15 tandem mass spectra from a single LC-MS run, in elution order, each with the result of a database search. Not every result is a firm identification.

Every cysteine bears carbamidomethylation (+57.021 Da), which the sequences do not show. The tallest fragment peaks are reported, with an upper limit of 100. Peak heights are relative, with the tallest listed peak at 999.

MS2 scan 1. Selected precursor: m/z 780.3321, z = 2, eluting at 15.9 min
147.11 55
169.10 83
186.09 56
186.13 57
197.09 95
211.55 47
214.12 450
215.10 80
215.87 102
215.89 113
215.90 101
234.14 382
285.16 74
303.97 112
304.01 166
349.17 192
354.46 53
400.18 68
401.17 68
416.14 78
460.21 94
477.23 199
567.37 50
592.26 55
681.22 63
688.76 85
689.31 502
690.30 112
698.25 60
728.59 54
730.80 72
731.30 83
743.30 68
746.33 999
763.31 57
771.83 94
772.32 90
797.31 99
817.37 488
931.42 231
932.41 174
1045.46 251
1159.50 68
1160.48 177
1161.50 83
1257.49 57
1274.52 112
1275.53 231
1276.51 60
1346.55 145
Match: VNADN(deam)NNAGPDQDSK - 0.95
Share of listed intensity explained: 71%
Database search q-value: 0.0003
Ions assigned: {"147.11": "y1+", "234.14": "y2+", "349.17": "y3+", "477.23": "y4+", "592.26": "y5+", "689.31": "y6+", "746.33": "y7+", "817.37": "y8+", "931.42": "y9+", "1045.46": "y10+", "1160.48": "y11+", "1275.53": "y12+", "1346.55": "y13+", "730.80": "y14++", "214.12": "b2+", "285.16": "b3+", "400.18": "b4+", "743.30": "b7+", "460.21": "y4-NH3+", "197.09": "b2-NH3+", "797.31": "b8-NH3+", "186.13": "a2+", "186.09": "NA internal", "416.14": "NADN(deam) internal", "731.30": "y14++ iso1"}

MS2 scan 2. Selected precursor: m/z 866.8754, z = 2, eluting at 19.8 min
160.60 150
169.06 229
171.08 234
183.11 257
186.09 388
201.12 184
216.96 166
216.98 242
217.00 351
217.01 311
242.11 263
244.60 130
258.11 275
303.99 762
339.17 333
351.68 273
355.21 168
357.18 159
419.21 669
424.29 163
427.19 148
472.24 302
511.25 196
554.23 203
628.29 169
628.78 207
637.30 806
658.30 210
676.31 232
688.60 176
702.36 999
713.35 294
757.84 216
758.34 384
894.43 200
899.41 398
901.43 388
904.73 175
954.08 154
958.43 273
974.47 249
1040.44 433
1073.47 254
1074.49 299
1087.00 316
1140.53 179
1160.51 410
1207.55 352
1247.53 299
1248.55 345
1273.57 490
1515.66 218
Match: EVQESSDGPGAQEPM(ox)R - 0.80 or EVQESSDGPGAQEP(ox)MR - 0.20
The site of the modification is ambiguous.
Ions assigned for the first candidate: {"419.21": "y3+", "676.31": "y5+", "901.43": "y8+", "958.43": "y9+", "1073.47": "y10+", "1160.51": "y11+", "1247.53": "y12+", "357.18": "b3+", "355.21": "y3-CH4SO+", "658.30": "y5-H2O+", "339.17": "b3-H2O+", "201.12": "a2+"}

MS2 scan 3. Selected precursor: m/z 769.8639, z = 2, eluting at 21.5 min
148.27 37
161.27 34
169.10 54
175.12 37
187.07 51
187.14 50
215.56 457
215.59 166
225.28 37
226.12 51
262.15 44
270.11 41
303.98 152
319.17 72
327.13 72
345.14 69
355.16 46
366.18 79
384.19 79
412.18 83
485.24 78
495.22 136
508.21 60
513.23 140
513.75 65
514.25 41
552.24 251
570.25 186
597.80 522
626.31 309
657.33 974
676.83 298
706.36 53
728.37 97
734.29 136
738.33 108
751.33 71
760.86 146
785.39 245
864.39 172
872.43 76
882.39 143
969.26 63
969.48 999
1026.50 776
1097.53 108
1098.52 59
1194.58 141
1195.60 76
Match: GETGPAGPSGAP(ox)GPAGSR - 0.65 or none of these - 0.35
Ions assigned: {"175.12": "y1+", "262.15": "y2+", "319.17": "y3+", "657.33": "y7+", "728.37": "y8+", "785.39": "y9+", "872.43": "y10+", "969.48": "y11+", "485.24": "y11++", "1026.50": "y12+", "513.75": "y12++", "1097.53": "y13+", "1194.58": "y14+", "597.80": "y14++", "626.31": "y15++", "676.83": "y16++", "187.07": "b2+", "345.14": "b4+", "513.23": "b6+", "570.25": "b7+", "882.39": "b11+", "384.19": "y9-H2O++", "270.11": "b3-H2O+", "327.13": "b4-H2O+", "495.22": "b6-H2O+", "552.24": "b7-H2O+", "864.39": "b11-H2O+", "760.86": "parent-H2O++", "169.10": "PA internal", "226.12": "GPA internal"}

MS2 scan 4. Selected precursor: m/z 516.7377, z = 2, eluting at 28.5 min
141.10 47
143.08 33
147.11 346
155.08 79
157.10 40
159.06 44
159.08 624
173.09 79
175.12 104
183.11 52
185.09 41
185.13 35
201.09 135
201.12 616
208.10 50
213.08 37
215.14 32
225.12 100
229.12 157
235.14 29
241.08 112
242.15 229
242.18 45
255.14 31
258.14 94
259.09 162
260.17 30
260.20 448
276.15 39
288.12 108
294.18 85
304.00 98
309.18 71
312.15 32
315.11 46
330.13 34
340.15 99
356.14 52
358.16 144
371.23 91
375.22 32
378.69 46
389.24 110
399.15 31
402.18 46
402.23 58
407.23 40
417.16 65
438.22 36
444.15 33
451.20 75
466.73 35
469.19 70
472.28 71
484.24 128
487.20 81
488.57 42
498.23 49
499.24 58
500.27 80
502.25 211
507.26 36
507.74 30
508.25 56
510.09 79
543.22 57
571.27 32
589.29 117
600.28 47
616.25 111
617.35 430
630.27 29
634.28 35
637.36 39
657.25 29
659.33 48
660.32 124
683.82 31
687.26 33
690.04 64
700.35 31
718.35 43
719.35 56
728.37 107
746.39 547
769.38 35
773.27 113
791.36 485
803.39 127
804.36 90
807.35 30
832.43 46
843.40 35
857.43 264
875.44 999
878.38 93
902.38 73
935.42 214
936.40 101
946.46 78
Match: PGCEVDDLK - 0.90
Share of listed intensity explained: 14%
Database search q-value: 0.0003
Ions assigned: {"147.11": "y1+", "260.20": "y2+", "375.22": "y3+", "718.35": "y6+", "878.38": "y7+", "935.42": "y8+", "155.08": "b2+", "315.11": "b3+", "444.15": "b4+", "543.22": "b5+", "773.27": "b7+", "700.35": "y6-H2O+", "507.74": "parent-H2O++"}

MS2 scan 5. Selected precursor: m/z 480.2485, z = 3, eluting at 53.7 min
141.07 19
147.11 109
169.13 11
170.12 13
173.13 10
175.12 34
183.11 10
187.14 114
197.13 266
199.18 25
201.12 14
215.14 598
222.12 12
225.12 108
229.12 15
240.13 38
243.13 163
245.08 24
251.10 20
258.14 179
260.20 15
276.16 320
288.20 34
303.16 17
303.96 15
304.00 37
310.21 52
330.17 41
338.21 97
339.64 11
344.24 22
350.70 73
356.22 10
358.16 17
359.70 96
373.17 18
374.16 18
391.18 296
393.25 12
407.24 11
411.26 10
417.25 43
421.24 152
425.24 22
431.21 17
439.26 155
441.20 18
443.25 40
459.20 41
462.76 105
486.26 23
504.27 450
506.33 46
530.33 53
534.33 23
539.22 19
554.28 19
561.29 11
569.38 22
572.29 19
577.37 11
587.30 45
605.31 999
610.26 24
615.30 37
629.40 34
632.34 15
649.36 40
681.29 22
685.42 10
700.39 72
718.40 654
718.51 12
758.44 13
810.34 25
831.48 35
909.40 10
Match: NHTDAAAEVLLER - 0.70 or none of these - 0.30
Ions assigned: {"175.12": "y1+", "417.25": "y3+", "530.33": "y4+", "629.40": "y5+", "758.44": "y6+", "539.22": "b5+", "610.26": "b6+", "681.29": "b7+", "810.34": "b8+", "909.40": "b9+"}

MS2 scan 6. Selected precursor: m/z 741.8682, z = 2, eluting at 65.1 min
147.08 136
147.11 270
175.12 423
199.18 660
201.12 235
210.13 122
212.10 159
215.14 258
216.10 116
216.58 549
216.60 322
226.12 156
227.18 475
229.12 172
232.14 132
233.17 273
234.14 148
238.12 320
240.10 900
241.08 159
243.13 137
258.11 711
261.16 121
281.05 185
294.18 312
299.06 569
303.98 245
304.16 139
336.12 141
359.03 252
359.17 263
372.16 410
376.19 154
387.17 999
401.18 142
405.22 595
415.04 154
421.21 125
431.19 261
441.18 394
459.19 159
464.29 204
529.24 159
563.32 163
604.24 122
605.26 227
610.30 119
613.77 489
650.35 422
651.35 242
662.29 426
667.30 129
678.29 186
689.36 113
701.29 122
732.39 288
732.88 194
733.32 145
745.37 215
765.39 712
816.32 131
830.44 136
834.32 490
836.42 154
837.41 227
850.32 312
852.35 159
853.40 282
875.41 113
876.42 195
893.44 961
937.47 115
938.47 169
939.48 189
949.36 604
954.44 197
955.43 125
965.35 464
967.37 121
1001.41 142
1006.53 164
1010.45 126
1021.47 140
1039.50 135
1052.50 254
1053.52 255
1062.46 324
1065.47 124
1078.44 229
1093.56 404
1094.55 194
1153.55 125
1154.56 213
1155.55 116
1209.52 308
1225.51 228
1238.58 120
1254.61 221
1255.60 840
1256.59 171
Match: EIM(ox)SLQN(deam)SFQLR - 0.80 or EIM(ox)SLQNSFQ(deam)LR - 0.15
The site of the modification is ambiguous.
Ions assigned for the first candidate: {"175.12": "y1+", "650.35": "y5+", "765.39": "y6+", "893.44": "y7+", "1006.53": "y8+", "1093.56": "y9+", "243.13": "b2+", "876.42": "y7-NH3+", "372.16": "b3-H2O+", "459.19": "b4-H2O+", "215.14": "a2+"}

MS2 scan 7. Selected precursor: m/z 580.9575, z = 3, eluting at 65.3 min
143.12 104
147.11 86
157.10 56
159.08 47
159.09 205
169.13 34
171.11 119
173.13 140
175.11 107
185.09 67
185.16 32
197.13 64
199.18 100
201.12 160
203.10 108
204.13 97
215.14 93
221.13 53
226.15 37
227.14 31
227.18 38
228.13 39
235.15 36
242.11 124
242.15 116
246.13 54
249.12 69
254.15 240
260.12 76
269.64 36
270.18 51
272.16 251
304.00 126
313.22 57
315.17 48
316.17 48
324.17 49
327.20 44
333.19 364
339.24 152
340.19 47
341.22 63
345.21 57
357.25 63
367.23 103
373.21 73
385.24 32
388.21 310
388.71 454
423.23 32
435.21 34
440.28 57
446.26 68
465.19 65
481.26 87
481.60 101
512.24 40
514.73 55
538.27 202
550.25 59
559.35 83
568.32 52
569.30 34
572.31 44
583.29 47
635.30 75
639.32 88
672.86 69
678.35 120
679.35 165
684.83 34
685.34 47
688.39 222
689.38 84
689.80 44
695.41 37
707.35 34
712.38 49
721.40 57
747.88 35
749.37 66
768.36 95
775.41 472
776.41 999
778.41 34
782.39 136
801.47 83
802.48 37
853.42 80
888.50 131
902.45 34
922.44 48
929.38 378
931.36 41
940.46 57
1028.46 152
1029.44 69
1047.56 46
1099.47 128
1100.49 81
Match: no peptide assigned

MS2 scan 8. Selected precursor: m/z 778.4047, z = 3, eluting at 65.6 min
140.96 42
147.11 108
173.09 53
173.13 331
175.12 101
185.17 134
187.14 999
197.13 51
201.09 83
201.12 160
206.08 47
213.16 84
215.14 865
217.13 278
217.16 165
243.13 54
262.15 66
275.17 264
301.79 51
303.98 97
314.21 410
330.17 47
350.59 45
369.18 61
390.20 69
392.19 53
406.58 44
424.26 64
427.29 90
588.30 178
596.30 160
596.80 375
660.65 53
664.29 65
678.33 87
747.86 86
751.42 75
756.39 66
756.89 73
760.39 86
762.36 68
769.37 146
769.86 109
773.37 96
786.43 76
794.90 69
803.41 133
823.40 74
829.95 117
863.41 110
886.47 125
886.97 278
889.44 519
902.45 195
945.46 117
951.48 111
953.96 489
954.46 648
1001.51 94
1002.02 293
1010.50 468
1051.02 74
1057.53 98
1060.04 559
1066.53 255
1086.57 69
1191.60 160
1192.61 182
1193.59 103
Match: TIVLEGDQTRPFITSSPTN(deam)GAK - 0.98
Share of listed intensity explained: 58%
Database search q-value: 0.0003
Ions assigned: {"147.11": "y1+", "275.17": "y3+", "390.20": "y4+", "588.30": "y6+", "762.36": "y8+", "863.41": "y9+", "803.41": "y15++", "889.44": "y17++", "953.96": "y18++", "1010.50": "y19++", "1060.04": "y20++", "215.14": "b2+", "314.21": "b3+", "427.29": "b4+", "786.43": "b14++", "829.95": "b15++", "201.12": "y2-NH3+", "794.90": "y15-NH3++", "945.46": "y18-NH3++", "1001.51": "y19-H2O++", "1051.02": "y20-H2O++", "197.13": "b2-H2O+", "187.14": "a2+", "185.17": "IV-CO internal", "213.16": "IV internal", "243.13": "LE internal", "954.46": "y18++ iso1"}

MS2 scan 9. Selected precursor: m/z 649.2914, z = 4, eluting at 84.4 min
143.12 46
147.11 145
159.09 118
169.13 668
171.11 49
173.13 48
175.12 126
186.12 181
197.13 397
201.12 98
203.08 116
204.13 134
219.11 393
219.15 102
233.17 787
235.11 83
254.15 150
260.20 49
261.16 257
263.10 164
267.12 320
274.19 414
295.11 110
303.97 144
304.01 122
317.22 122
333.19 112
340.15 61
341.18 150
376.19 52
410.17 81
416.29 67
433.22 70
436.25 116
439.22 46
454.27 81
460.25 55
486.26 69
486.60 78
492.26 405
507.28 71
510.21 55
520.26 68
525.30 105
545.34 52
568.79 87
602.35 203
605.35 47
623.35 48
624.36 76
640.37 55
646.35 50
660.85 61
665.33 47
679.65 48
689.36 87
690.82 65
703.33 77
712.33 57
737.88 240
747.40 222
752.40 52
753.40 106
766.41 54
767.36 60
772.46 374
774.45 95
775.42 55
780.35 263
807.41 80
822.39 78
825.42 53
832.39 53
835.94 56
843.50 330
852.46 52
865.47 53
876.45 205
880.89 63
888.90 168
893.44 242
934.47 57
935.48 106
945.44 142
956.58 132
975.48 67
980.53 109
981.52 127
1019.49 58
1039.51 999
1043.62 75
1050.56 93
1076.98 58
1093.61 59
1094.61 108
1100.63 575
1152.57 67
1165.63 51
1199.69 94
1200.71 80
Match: YMFDFLDEQADQHQIHDADVR as its M+1 isotope - 0.90
Share of listed intensity explained: 12%
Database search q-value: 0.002
Ions assigned: {"175.12": "y1+", "274.19": "y2+", "460.25": "y4+", "712.33": "y6+", "825.42": "y7+", "888.90": "y15++", "945.44": "y16++", "679.65": "y17+++", "295.11": "b2+", "807.41": "y7-H2O+", "935.48": "y8-H2O+", "822.39": "y14-H2O++", "267.12": "a2+"}

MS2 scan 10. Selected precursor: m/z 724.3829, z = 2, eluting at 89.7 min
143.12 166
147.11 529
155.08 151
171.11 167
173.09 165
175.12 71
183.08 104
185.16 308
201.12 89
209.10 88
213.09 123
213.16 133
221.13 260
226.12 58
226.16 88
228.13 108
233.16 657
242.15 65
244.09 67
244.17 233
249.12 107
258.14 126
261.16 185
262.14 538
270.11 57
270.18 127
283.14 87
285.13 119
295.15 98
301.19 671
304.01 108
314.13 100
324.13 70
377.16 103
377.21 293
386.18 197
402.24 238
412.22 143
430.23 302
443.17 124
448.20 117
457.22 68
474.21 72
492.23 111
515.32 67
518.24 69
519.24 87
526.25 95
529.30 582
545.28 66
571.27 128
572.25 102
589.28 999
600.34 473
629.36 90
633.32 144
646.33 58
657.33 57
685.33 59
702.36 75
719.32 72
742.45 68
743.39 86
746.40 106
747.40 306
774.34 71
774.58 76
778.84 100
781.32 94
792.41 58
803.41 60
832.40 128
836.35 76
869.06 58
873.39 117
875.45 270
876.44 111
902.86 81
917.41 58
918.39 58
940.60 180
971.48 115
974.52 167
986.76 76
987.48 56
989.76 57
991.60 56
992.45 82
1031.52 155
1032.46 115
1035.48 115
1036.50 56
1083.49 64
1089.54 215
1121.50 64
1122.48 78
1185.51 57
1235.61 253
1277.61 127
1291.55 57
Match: VLGFCQ(deam)LNLPSAK - 0.90
Share of listed intensity explained: 14%
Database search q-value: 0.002
Ions assigned: {"147.11": "y1+", "402.24": "y4+", "515.32": "y5+", "629.36": "y6+", "742.45": "y7+", "1031.52": "y9+", "1235.61": "y11+", "213.16": "b2+", "270.18": "b3+", "201.12": "y2-NH3+", "185.16": "a2+"}

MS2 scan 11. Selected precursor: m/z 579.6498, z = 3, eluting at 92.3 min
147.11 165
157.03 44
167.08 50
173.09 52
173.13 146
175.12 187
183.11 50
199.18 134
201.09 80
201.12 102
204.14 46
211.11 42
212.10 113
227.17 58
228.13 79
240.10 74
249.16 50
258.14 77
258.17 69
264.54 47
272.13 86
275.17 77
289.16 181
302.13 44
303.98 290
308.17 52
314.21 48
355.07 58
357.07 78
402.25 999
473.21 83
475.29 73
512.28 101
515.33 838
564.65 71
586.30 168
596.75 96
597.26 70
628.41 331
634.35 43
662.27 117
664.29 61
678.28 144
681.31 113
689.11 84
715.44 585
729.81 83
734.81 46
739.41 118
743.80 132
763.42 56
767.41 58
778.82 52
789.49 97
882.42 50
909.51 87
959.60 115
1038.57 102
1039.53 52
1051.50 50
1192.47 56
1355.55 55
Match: PNFNLLEAVNLHEVK - 0.90
Share of listed intensity explained: 13%
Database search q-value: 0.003
Ions assigned: {"147.11": "y1+", "512.28": "y4+", "739.41": "y6+", "909.51": "y8+", "1038.57": "y9+", "763.42": "y13++", "212.10": "b2+", "473.21": "b4+", "586.30": "b5+", "882.42": "b8-NH3+"}

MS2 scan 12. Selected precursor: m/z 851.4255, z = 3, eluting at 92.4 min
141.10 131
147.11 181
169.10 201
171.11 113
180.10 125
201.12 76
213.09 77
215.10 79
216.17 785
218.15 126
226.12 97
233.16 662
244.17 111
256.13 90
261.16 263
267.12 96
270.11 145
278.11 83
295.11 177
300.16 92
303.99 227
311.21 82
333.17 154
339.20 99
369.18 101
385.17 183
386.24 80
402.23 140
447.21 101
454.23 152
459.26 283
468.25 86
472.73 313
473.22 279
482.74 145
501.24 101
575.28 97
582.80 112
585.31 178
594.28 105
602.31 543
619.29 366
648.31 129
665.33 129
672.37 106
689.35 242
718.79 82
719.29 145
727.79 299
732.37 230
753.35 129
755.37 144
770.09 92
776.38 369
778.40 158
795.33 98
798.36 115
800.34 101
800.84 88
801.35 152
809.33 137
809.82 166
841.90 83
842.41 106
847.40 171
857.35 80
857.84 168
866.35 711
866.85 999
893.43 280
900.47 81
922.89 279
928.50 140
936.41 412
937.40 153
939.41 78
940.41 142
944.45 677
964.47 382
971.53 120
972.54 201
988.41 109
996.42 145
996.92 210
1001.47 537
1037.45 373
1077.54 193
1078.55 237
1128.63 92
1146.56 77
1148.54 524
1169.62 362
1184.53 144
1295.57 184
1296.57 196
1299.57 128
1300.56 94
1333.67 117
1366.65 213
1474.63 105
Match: AVESVVTSPWYYPATDLAQSPAAK as its M+1 isotope - 0.85 or none of these - 0.15
Share of listed intensity explained: 7%
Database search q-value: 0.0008
Ions assigned: {"147.11": "y1+", "218.15": "y2+", "386.24": "y4+", "672.37": "y7+", "900.47": "y9+", "1169.62": "y12+", "171.11": "b2+", "300.16": "b3+", "201.12": "y2-NH3+", "369.18": "b4-H2O+", "468.25": "b5-H2O+"}

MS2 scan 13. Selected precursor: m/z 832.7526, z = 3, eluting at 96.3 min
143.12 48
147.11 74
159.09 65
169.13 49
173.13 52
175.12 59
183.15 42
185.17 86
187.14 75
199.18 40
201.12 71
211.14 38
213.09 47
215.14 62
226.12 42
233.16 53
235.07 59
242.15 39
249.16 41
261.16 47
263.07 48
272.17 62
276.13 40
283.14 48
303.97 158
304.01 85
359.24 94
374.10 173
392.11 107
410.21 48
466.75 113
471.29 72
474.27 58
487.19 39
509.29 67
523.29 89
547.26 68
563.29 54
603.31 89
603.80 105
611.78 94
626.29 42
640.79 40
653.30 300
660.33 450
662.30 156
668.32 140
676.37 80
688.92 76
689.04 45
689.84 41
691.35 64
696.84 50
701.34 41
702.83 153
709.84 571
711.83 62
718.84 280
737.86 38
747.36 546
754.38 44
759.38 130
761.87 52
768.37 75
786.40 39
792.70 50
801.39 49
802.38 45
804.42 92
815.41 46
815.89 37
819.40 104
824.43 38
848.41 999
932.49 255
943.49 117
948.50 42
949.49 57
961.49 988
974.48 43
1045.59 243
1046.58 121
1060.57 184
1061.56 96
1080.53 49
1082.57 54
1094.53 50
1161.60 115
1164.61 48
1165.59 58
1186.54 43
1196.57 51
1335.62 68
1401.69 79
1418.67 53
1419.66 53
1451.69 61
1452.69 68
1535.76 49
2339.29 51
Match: no reliable match

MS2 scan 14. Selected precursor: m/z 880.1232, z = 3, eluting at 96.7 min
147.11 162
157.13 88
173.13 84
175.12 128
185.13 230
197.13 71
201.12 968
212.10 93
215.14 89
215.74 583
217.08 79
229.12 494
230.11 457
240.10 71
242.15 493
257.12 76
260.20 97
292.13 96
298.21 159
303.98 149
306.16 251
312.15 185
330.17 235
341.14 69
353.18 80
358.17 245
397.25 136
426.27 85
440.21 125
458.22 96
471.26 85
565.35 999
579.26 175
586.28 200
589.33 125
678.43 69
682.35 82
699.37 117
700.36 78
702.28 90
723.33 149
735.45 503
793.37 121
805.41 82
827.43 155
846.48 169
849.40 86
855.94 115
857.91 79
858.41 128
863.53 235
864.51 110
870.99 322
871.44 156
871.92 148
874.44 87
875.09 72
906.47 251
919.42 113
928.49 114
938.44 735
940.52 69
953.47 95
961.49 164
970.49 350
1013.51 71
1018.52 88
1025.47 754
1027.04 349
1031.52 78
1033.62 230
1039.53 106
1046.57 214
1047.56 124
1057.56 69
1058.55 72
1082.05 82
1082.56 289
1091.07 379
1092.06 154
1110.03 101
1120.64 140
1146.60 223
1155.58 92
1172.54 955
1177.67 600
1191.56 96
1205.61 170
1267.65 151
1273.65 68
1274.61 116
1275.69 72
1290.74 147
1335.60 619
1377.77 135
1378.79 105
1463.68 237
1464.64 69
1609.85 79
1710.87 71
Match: none found

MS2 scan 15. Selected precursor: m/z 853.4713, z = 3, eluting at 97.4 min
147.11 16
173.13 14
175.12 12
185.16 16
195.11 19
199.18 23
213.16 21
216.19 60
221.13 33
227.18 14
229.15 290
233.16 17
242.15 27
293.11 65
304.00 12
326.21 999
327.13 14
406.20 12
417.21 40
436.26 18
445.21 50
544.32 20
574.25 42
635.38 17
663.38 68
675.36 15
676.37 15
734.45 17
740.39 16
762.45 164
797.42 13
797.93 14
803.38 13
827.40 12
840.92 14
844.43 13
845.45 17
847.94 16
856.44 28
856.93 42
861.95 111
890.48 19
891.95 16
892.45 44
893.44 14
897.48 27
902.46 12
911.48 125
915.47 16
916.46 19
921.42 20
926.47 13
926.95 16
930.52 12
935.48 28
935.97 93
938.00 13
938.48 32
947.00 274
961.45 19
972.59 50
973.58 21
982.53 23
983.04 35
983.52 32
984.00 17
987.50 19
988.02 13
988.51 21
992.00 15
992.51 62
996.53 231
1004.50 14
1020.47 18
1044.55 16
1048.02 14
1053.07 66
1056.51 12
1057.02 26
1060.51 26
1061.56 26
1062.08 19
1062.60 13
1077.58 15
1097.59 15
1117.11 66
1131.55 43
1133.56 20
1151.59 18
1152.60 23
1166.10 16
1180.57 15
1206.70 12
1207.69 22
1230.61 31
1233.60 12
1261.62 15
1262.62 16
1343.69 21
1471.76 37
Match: VLLEAHVPLPHGTDNEVAVLQPPL - 0.99
Share of listed intensity explained: 62%
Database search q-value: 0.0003
Ions assigned: {"229.15": "y2+", "326.21": "y3+", "213.16": "b2+", "663.38": "b6+", "762.45": "b7+", "972.59": "b9+", "1206.70": "b11+", "797.42": "b15++", "861.95": "b16++", "911.48": "b17++", "947.00": "b18++", "996.53": "b19++", "1053.07": "b20++", "1117.11": "b21++", "436.26": "y4-H2O+", "1471.76": "y14-H2O+", "890.48": "y17-NH3++", "938.00": "b18-H2O++", "938.48": "b18-NH3++", "988.02": "b19-NH3++", "1044.55": "b20-NH3++", "185.16": "a2+", "635.38": "a6+", "195.11": "PP internal", "199.18": "LL-CO internal", "227.18": "LL internal", "242.15": "LQ internal", "797.93": "b15++ iso1"}

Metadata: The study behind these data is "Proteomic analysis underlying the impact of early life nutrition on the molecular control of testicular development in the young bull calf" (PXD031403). The sample was sourced from Bos taurus. Sample conditions: material: testes parenchyma. Enzyme used for proteolysis: trypsin. MS2 spectra: HCD, acquired on Q Exactive.